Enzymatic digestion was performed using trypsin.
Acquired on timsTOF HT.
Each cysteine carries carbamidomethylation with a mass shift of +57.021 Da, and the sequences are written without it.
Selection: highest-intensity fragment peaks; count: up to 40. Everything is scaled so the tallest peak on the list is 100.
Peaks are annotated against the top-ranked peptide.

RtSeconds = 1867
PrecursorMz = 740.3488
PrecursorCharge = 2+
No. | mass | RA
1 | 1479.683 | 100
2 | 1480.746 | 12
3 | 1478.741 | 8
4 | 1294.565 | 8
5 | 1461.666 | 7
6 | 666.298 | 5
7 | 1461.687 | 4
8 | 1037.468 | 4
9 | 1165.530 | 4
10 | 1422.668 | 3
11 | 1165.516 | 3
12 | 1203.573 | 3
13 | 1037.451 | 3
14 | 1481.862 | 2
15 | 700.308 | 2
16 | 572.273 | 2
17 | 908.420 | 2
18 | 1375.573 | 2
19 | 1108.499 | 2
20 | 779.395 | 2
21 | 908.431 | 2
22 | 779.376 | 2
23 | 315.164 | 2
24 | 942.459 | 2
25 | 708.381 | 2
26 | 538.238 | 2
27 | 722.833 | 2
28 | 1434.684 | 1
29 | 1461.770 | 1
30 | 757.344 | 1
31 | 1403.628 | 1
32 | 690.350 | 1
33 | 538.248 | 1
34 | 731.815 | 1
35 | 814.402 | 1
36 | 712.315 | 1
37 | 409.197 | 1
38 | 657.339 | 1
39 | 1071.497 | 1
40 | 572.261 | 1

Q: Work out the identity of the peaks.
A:
* 409.197 = y3
* 538.238 = y4
* 666.298 = y5
* 779.376 = y6
* 908.420 = y7
* 1037.468 = y8
* 1108.499 = y9
* 1165.516 = y10
* 1294.565 = y11
* 1422.668 = y12
* 315.164 = b3
* 572.273 = b6
* 814.402 = b8
* 942.459 = b9
* 1071.497 = b10
* 1479.683 = parent

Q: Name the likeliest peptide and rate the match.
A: GKEGAEEIQEMMK - secure